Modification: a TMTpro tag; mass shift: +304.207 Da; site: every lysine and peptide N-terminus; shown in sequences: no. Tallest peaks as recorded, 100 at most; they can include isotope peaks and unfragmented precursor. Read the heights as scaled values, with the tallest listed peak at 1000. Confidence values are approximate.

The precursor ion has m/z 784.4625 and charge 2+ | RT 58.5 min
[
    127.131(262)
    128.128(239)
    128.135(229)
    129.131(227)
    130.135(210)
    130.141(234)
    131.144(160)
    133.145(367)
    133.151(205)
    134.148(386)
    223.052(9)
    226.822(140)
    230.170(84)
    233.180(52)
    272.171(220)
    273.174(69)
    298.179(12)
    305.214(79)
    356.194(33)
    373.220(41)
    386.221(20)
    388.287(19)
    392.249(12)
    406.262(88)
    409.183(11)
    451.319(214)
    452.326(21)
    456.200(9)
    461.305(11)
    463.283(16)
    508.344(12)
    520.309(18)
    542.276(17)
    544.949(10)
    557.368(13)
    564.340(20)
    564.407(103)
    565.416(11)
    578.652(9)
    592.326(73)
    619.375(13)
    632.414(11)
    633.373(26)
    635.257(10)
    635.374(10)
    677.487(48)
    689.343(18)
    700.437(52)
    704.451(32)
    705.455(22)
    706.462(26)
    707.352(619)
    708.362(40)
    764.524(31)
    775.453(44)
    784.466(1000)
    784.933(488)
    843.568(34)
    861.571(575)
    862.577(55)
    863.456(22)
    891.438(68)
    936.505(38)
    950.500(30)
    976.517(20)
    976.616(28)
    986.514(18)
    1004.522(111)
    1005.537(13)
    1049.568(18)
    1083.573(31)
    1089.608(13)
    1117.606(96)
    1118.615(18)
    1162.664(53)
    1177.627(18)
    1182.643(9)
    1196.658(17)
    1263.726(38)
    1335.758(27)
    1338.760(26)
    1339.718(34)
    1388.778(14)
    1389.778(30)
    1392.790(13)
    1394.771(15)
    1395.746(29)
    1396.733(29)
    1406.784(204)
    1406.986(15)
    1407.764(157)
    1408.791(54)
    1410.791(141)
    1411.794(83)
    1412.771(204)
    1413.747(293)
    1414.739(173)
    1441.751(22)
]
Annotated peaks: 451.319 y1, 564.407 y2, 677.487 y3, 764.524 y4, 861.571 y5, 1162.664 y8, 406.262 b1, 463.283 b2, 592.326 b3, 707.352 b4, 891.438 b6, 1004.522 b7, 1117.606 b8, 843.568 y5-H2O, 689.343 b4-H2O, 986.514 b7-H2O, 1089.608 a8, 775.453 precursor-H2O 2+, 784.466 precursor 2+, 305.214 cleaved tag, 127.131 reporter, 128.128 reporter, 128.135 reporter, 129.131 reporter, 130.135 reporter, 130.141 reporter, 131.144 reporter, 133.145 reporter, 133.151 reporter, 134.148 reporter, 452.326 y1 M+1, 708.362 b4 M+1, 862.577 y5 M+1, 1118.615 b8 M+1
Top hit: TGEDPSLLK (firm, 99%)
PTMs: only the fixed ones
Calculated monoisotopic mass: 1566.9114 Da
Precursor mass error: -0.6 ppm
Matched intensity: 64%
Cleavages seen: 8 of 8
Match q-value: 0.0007
Protein's organism: Bdellovibrio bacteriovorus
Precursor neutral mass: 1566.910 Da
Likely co-fragmented peptide: SQVSTEFIPTR [z=2] - 373.220 y3, 520.309 b2, 619.375 b3, 633.373 y5, 863.456 y7, 950.500 y8, 1049.568 y9, 1177.627 y10

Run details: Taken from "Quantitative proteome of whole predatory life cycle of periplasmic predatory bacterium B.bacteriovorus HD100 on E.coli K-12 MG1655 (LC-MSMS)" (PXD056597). Sample source (organism): Bdellovibrio bacteriovorus HD100. The peptides come from proteins digested with trypsin. For these measurements the instrument was Orbitrap Fusion Lumos.